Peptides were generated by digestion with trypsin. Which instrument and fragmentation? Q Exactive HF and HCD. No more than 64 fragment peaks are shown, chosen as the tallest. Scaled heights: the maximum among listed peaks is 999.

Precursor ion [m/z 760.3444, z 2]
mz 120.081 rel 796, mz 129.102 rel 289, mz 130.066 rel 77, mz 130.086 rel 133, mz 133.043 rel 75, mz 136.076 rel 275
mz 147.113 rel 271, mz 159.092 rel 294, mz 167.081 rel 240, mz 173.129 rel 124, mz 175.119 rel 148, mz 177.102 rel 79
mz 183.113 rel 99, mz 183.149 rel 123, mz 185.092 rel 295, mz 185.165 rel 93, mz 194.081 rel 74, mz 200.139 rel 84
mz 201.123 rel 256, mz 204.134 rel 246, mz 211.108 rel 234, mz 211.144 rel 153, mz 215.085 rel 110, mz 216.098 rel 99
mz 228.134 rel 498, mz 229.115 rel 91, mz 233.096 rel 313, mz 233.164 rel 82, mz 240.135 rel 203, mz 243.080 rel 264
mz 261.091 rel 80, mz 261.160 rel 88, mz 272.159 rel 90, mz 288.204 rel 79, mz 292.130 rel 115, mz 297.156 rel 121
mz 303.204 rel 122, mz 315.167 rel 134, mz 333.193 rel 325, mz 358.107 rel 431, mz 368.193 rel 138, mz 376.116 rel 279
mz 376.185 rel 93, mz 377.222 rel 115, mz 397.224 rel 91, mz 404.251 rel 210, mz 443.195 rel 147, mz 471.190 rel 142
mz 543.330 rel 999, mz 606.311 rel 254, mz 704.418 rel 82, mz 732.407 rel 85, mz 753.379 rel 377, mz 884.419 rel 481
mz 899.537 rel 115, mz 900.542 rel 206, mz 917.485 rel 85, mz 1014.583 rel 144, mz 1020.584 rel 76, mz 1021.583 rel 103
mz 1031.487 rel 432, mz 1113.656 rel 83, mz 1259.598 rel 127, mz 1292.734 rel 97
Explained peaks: [(120.081, "immonium F"), (129.102, "y1-H2O"), (130.086, "y1-NH3"), (147.113, "y1"), (173.129, "internal TV-CO"), (183.113, "internal TV-H2O"), (201.123, "internal TV"), (204.134, "y2"), (233.096, "a2"), (233.164, "internal LF-CO"), (243.080, "b2-H2O"), (261.091, "b2"), (261.160, "internal LF"), (303.204, "y3"), (358.107, "b3-H2O"), (376.116, "b3"), (376.185, "internal DLF"), (404.251, "y4"), (471.190, "b4-H2O"), (606.311, "y6"), (753.379, "y7"), (884.419, "y8"), (1031.487, "y9"), (1259.598, "y11")]
Assignment: EMDLFMFSDTVGK
Assignment confidence: confident
PTMs: none | Molecular formula: C67H102N14O22S2 | Monoisotopic mass: 1518.6735 Da | Backbone bonds with an ion: 10 of 12 | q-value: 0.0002